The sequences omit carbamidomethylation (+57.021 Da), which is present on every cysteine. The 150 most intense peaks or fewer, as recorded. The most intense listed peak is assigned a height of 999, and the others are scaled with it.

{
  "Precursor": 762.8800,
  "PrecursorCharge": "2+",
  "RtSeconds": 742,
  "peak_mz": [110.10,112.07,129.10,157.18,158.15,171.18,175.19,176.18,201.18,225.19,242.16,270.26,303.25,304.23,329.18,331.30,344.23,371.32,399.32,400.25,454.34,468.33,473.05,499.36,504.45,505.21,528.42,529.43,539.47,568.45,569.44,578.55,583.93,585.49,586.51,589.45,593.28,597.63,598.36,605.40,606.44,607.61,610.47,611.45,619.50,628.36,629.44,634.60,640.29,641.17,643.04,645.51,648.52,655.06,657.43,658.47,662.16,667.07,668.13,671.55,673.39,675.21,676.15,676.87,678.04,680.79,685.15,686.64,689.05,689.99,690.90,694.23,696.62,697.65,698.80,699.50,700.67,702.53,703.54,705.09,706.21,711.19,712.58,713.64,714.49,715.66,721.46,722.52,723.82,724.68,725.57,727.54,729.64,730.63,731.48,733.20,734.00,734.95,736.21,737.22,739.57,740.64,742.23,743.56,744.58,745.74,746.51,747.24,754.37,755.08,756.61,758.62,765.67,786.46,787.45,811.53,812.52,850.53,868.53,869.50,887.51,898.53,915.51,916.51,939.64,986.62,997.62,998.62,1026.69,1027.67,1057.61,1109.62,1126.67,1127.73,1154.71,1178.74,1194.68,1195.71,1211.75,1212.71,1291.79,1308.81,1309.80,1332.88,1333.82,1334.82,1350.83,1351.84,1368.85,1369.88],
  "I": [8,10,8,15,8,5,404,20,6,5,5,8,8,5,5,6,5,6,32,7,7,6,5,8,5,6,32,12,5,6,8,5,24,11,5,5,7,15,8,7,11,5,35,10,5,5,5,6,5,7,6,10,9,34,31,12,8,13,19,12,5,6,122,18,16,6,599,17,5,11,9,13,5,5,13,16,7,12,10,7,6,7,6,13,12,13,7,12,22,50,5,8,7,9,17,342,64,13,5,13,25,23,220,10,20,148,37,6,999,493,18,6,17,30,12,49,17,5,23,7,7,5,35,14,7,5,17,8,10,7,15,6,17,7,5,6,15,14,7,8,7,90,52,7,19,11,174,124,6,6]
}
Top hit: RLEEEEEAAHRR
Estimated probability: 99%
Elemental formula: C61H101N23O23
Precursor mass error: +0.9 ppm
Intensity explained: 51%
Protein match: Gliding-associated protein GAP70 (GAP70, S8F2K4)
Residues: 240-251
What each peak is: {"175.19": "y1", "399.32": "b3", "400.25": "b3 iso1", "528.42": "b4", "529.43": "b4 iso1", "610.47": "y5", "611.45": "y5 iso1", "657.43": "b5", "658.47": "b5 iso1", "676.15": "b11++ or y11-H2O++", "685.15": "y11++", "739.57": "y6", "754.37": "prec-H2O++", "786.46": "b6", "787.45": "b6 iso1", "868.53": "y7", "869.50": "y7 iso1", "915.51": "b7", "916.51": "b7 iso1", "1350.83": "b11", "1351.84": "b11 iso1"}

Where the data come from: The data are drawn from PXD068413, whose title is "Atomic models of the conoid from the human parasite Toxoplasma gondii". Derived from Toxoplasma gondii. Cryo-EM structures of the Toxoplasma gondii conoid complexes were determined and conoid proteins identified. Proteomics of isolated conoid preparations (gel-separated, pooled sections) supported protein identification; a single run is deposited. Protein digestion was performed with trypsin. These spectra were measured on Orbitrap Eclipse. Fragment m/z values are accurate only to about 0.5.